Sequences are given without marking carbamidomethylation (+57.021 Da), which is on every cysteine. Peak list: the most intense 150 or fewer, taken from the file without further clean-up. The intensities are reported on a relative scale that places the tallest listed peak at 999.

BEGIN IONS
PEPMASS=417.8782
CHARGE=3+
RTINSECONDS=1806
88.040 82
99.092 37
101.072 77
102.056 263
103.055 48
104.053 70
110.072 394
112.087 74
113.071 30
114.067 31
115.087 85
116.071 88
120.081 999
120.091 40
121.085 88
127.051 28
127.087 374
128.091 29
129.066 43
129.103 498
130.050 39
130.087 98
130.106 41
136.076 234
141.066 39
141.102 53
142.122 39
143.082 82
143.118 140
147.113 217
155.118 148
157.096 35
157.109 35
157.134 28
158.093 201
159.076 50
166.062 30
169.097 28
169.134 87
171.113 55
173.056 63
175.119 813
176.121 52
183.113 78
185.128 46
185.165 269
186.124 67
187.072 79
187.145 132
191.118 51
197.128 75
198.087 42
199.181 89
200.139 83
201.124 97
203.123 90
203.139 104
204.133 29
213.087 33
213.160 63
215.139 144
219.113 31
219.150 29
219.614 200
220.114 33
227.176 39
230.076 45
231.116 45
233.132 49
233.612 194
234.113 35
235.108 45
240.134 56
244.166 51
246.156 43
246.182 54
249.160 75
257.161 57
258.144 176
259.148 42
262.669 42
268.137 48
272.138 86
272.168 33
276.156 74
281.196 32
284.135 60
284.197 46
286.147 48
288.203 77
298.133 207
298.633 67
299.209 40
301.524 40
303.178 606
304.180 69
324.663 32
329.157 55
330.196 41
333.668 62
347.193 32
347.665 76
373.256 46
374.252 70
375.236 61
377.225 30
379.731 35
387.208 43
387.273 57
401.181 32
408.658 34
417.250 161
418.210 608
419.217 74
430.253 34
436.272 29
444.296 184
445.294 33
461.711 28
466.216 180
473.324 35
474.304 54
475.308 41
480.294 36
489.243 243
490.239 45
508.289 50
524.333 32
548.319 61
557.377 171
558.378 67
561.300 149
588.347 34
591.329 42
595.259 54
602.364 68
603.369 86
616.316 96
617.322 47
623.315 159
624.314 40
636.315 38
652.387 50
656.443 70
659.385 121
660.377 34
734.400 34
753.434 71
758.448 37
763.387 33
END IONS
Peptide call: AKVMADFADGAR
Assignment confidence: 99%
Modifications: none | Elemental formula: C53H86N16O17S | Calculated monoisotopic mass: 1250.6078 Da | Backbone bonds with an ion: 8 of 11
Annotated peaks: 88.040 (immonium D) | 104.053 (immonium M) | 112.087 (immonium R-NH3) | 120.081 (immonium F) | 121.085 (immonium F iso1) | 141.102 (b3-H2O 2+) | 157.109 (y1-H2O) | 158.093 (y1-NH3) | 175.119 (y1) | 176.121 (y1 iso1) | 183.113 (b2-NH3) | 200.139 (b2) | 246.156 (y2) | 281.196 (b3-H2O) | 299.209 (b3) | 303.178 (y3) | 304.180 (y3 iso1) | 401.181 (y4-NH3) | 430.253 (b4) | 489.243 (y5) | 616.316 (b6) | 617.322 (b6 iso1) | 636.315 (y6) | 763.387 (b7)

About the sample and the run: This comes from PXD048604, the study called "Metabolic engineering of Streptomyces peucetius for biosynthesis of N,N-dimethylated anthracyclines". The sample derives from Streptomyces peucetius subsp. caesius. Protease used: trypsin. Acquisition details: instrument Q Exactive HF, fragmentation HCD.